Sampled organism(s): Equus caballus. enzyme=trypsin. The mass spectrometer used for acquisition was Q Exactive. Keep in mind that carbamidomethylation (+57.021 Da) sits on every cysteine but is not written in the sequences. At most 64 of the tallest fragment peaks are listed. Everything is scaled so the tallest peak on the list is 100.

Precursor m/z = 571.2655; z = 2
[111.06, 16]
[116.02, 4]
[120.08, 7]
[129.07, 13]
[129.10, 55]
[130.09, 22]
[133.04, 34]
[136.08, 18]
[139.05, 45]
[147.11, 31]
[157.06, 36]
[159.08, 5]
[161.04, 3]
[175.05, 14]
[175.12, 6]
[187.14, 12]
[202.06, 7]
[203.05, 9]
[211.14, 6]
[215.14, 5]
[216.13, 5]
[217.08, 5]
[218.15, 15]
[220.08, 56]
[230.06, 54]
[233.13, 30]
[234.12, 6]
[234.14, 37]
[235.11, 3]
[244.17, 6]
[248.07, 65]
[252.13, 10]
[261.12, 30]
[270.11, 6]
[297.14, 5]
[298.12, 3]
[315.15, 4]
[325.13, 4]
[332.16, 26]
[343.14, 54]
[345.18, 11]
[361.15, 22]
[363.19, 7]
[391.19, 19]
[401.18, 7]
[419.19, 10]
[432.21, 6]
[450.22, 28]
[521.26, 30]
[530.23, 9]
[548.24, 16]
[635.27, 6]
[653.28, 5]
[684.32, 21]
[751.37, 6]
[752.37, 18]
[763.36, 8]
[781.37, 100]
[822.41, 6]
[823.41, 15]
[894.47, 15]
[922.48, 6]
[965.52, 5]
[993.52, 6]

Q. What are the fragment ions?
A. 147.11 -> y1 +K; 234.14 -> y2 +S; 363.19 -> y3 +E; 450.22 -> y4 +S; 521.26 -> y5 +A; 684.32 -> y6 +Y; 781.37 -> y7 +P; 391.19 -> y7++; 248.07 -> b2 +CS; 361.15 -> b3 +L; 129.10 -> y1-H2O; 130.09 -> y1-NH3; 216.13 -> y2-H2O; 345.18 -> y3-H2O; 432.21 -> y4-H2O; 763.36 -> y7-H2O; 230.06 -> b2-H2O; 343.14 -> b3-H2O; 133.04 -> a1; 220.08 -> a2; 159.08 -> int(AS); 211.14 -> int(LP); 217.08 -> int(SE); 233.13 -> int(PY-CO); 235.11 -> int(YA); 261.12 -> int(PY); 332.16 -> int(PYA); 419.19 -> int(PYAS); 548.24 -> int(PYASE); 635.27 -> int(PYASES); 136.08 -> imm(Y)

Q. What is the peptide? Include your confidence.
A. CSLPYASESK [99%]

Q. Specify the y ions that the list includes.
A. y1, y2, y3, y4, y5, y6 and y7.